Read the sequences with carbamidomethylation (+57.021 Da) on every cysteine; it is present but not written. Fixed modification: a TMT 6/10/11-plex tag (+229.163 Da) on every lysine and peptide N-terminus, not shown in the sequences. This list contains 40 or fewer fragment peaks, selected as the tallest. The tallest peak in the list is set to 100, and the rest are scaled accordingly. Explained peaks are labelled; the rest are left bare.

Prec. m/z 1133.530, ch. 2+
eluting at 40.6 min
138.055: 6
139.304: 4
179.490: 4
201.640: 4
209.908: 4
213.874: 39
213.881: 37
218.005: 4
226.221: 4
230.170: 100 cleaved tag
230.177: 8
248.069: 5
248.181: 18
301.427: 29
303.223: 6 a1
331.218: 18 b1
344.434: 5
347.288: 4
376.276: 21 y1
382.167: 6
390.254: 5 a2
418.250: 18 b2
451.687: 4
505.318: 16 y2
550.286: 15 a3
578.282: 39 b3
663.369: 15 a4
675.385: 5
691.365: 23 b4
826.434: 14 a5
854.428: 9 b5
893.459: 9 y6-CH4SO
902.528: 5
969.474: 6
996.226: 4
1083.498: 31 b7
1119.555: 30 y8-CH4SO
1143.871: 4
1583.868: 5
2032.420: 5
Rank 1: TSCLYNDPEM(ox)SSMEK, 55%; alternatively TSCLYNDPEMSSM(ox)EK, 45%
Organism: Mus musculus | Precursor neutral mass: 2265.045 Da

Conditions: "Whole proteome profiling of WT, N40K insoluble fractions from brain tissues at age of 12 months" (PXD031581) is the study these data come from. The sample derives from Mus musculus. Recorded for this sample: run type: fraction series; material: hippocampus; time: 12 months of age; extract: RIPA-insoluble fraction (8 M urea, 2% SDS); tmt mix: wild type and N40K transgenic; fraction: 36. Digestion protease: trypsin. The instrument in this experiment was Q Exactive HF; ions were fragmented by HCD.